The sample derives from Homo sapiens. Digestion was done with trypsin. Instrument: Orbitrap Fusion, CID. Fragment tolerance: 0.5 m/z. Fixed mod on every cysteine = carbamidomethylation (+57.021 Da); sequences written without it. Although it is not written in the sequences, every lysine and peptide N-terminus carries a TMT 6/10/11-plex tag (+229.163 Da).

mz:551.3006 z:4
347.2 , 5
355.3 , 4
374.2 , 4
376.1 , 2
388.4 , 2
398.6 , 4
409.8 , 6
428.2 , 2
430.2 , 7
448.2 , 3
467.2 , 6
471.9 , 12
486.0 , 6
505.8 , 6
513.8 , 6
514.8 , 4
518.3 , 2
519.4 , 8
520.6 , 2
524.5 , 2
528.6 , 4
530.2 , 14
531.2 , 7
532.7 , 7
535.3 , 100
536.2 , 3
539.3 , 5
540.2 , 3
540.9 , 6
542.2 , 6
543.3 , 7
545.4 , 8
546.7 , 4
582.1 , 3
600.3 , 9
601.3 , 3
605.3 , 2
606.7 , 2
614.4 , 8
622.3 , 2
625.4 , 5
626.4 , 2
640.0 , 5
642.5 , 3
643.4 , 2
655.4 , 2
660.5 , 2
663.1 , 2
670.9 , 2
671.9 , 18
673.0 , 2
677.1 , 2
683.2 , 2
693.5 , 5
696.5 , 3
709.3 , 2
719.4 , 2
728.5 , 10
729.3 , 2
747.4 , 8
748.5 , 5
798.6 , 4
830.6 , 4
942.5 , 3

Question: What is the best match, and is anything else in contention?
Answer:
#1 SIIGM(ox)IDM(ox)FHKYTR, 99%

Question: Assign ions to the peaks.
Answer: 671.9 y8^2, 728.5 y9^2 +I, 535.3 y10^3 +M(ox), 430.2 b2 +SI, 543.3 b3 +I, 600.3 b4 +G, 747.4 b5 +M(ox), 601.3 b4 13C, 748.5 b5 13C

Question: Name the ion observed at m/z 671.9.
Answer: Ion y8^2 is the peak at m/z 671.9: the last 8 residues (DMFHKYTR), charge 2+.

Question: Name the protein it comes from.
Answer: Protein S100-A7 (S100A7, P31151), residues 9 to 22.

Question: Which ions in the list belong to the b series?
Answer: b2, b3, b4 and b5.